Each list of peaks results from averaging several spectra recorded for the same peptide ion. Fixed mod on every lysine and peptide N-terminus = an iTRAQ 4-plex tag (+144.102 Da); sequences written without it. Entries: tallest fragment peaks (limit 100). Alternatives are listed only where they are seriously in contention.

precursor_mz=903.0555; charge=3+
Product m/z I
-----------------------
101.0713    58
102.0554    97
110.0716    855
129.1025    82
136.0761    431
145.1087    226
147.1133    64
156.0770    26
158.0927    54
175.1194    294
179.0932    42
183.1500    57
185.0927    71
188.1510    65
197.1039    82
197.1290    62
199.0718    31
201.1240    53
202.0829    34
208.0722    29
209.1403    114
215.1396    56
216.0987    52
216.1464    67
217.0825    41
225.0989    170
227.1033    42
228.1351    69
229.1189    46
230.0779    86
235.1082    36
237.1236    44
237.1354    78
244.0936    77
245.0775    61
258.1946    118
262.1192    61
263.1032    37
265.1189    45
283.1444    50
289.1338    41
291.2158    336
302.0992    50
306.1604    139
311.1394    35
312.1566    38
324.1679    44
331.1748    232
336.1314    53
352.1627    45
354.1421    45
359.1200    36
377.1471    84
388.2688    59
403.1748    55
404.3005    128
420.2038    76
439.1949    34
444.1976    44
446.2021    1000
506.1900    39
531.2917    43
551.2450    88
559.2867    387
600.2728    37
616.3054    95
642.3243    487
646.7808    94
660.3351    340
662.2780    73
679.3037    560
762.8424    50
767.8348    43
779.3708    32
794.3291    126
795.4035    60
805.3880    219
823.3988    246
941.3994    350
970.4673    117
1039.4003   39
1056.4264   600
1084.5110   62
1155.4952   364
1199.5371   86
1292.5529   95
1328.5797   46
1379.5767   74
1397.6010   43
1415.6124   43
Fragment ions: 175.1194 y1 | 306.1604 y2 | 420.2038 y3 | 551.2450 y4 | 679.3037 y5 | 794.3291 y6 | 941.3994 y7 | 1056.4264 y8 | 1155.4952 y9 | 1292.5529 y10 | 646.7808 y10 2+ | 1379.5767 y11 | 216.1464 b1 | 331.1748 b2 | 446.2021 b3 | 559.2867 b4 | 660.3351 b5 | 823.3988 b6 | 970.4673 b7 | 1084.5110 b8 | 1199.5371 b9 | 1328.5797 b10 | 1415.6124 b11 | 158.0927 y1-NH3 | 289.1338 y2-NH3 | 403.1748 y3-NH3 | 662.2780 y5-NH3 | 1039.4003 y8-NH3 | 642.3243 b5-H2O | 805.3880 b6-H2O | 1397.6010 b11-H2O | 767.8348 b12-H2O 2+ | 188.1510 a1 | 531.2917 a4 | 795.4035 a6 | 197.1039 internal SH-CO | 197.1290 internal LT-H2O | 199.0718 internal ES-H2O | 201.1240 internal DL-CO | 202.0829 internal ND-CO | 209.1403 internal HV-CO | 215.1396 internal LT | 216.0987 internal DQ-CO | 217.0825 internal ES | 225.0989 internal SH | 229.1189 internal DL | 230.0779 internal ND | 235.1082 internal DF-CO | 237.1236 internal TY-CO | 237.1354 internal HV | 244.0936 internal DQ | 245.0775 internal DE | 262.1192 internal FN | 263.1032 internal DF | 265.1189 internal TY | 283.1444 internal YF-CO | 311.1394 internal YF | 324.1679 internal SHV | 336.1314 internal ESH-H2O | 352.1627 internal HVD | 354.1421 internal ESH | 359.1200 internal NDE | 377.1471 internal FND | 439.1949 internal SHVD | 506.1900 internal FNDE | 101.0713 Q immonium | 102.0554 E immonium | 110.0716 H immonium | 136.0761 Y immonium | 145.1087 whole tag
Call: ADDLTYFNDESHVDFDQMNMR
Conf.: 99%
Mods: only the fixed ones
Calculated mass: 2706.1448 Da
Matched intensity: 87%
Bonds covered: 20 of 20
From protein: Aminopeptidase N (M1AAP, O96935)
Protein positions: 875-895
Species: Plasmodium falciparum
Residues whose order the peaks leave open: none

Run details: The sample comes from Plasmodium falciparum. Fragmentation was done with HCD.